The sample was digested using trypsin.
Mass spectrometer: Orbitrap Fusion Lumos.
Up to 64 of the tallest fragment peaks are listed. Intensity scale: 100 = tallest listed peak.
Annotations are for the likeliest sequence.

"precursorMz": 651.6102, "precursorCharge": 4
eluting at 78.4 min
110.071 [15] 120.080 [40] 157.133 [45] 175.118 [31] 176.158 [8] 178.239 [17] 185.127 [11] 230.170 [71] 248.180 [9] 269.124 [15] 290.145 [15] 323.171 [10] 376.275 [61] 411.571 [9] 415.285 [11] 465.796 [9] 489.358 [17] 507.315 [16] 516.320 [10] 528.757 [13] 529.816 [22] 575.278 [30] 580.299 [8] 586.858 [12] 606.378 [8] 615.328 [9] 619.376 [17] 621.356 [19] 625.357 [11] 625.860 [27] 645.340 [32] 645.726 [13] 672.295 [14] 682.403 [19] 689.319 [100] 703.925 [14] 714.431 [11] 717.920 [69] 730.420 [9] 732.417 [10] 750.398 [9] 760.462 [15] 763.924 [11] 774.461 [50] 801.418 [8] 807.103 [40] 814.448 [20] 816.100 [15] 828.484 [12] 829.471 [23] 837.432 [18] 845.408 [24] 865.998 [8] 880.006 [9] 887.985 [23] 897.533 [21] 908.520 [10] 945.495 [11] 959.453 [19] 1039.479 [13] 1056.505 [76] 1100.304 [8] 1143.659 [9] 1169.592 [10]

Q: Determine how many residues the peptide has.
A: Residues: 20.

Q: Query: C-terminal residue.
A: Arginine (R).

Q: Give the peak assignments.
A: 120.080 [immonium F] | 157.133 [a(2)] | 175.118 [y(1)] | 185.127 [b(2)] | 230.170 [cleaved tag] | 269.124 [internal PNG] | 290.145 [y(2)] | 415.285 [internal GK(tmt)] | 528.757 [y(10) 2+] | 575.278 [y(5)] | 606.378 [internal FTK(tmt)] | 645.340 [internal GK(tmt)DD] | 672.295 [y(6)-NH3] | 689.319 [y(6)] | 714.431 [b(5)] | 717.920 [b(9) 2+] | 763.924 [y(12) 2+] | 774.461 [b(10) 2+] | 807.103 [y(18) 3+] | 814.448 [y(13) 2+] | 845.408 [y(8)] | 880.006 [b(12) 2+] | 887.985 [y(14) 2+] | 908.520 [b(13) 2+] | 945.495 [y(15) 2+] | 959.453 [y(9)] | 1039.479 [y(10)-NH3] | 1056.505 [y(10)] | 1169.592 [y(11)]

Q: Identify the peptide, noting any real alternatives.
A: ALGK(tmt)DDFTK(tmt)IPNGVNGVEDR
Confidence: near certain, 99%